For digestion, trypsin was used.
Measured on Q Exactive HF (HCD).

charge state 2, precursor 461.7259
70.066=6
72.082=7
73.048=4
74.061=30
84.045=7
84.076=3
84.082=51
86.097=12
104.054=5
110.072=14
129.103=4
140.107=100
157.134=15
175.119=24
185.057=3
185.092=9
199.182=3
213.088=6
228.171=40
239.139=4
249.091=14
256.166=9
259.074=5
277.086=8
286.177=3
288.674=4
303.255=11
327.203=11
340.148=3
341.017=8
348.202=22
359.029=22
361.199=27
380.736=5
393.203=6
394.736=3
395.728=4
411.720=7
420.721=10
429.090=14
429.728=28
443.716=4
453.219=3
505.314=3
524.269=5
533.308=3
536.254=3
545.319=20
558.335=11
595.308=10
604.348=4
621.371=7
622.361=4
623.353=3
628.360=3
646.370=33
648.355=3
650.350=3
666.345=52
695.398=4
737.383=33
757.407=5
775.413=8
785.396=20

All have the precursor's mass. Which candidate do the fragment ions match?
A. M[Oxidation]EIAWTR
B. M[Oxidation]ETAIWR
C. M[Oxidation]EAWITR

Answer B: M[Oxidation]ETAIWR. b and y ions that find a matching peak: 4 for A, 6 for B and 4 for C.

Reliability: secure, 99%
What each peak is:
- 74.06: imm. T
- 84.05: imm. E-18
- 86.10: imm. L/I
- 104.05: imm. M
- 175.12: y1
- 213.09: b2-64
- 249.09: a2
- 259.07: b2-18
- 277.09: b2
- 286.18: internal TAI
- 361.20: y2
- 429.73: prec-64(2+)
- 453.22: prec-17(2+)
- 545.32: y4
- 628.36: y5-18
- 646.37: y5
- 757.41: y6-18
- 775.41: y6